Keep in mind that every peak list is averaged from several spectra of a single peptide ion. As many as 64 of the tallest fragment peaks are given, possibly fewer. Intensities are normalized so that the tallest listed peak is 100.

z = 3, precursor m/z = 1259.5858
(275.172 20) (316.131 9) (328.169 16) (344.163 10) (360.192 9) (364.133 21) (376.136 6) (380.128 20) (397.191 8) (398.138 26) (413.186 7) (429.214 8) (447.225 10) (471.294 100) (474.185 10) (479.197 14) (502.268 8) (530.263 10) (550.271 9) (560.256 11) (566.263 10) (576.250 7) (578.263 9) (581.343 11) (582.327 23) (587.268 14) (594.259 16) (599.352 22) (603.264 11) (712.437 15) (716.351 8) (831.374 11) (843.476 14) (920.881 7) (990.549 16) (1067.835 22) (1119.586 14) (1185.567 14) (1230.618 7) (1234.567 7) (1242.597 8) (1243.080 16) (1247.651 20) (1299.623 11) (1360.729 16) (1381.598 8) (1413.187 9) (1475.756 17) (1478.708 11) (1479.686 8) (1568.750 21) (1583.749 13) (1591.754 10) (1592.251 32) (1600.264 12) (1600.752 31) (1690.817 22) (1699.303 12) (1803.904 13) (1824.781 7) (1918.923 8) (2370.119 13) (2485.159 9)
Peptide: YSM(ox)PVPMMNIINGGEHADN(deam)NVDIQEFMIQPVGAK
Estimated probability: 0.45
Could also be: YSM(ox)PVPMMNIINGGEHADNN(deam)VDIQEFMIQPVGAK (confidence 0.35)
Fragment assignments (top candidate):
(275.172 20)[y3] (316.131 9)[none] (328.169 16)[int. VPM] (344.163 10)[int. M(ox)PV] (360.192 9)[none] (364.133 21)[none] (376.136 6)[none] (380.128 20)[b3-18] (397.191 8)[none] (398.138 26)[b3] (413.186 7)[none] (429.214 8)[none] (447.225 10)[none] (471.294 100)[y5] (474.185 10)[int. PMMN] (479.197 14)[none] (502.268 8)[none] (530.263 10)[b5-64] (550.271 9)[none] (560.256 11)[none] (566.263 10)[a5] (576.250 7)[b5-18] (578.263 9)[none] (581.343 11)[none] (582.327 23)[y6-17] (587.268 14)[int. PMMNI] (594.259 16)[b5] (599.352 22)[y6] (603.264 11)[none] (712.437 15)[y7] (716.351 8)[none] (831.374 11)[none] (843.476 14)[y8] (920.881 7)[none] (990.549 16)[y9] (1067.835 22)[none] (1119.586 14)[y10] (1185.567 14)[y22^2] (1230.618 7)[y11-17] (1234.567 7)[none] (1242.597 8)[none] (1243.080 16)[none] (1247.651 20)[y11] (1299.623 11)[none] (1360.729 16)[y12] (1381.598 8)[none] (1413.187 9)[none] (1475.756 17)[y13] (1478.708 11)[none] (1479.686 8)[none] (1568.750 21)[none] (1583.749 13)[y29-17^2] (1591.754 10)[none] (1592.251 32)[y29^2] (1600.264 12)[none] (1600.752 31)[none] (1690.817 22)[none] (1699.303 12)[none] (1803.904 13)[y16] (1824.781 7)[none] (1918.923 8)[y17] (2370.119 13)[y22] (2485.159 9)[none]

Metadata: The sample was obtained from Escherichia coli. Fragmentation = HCD.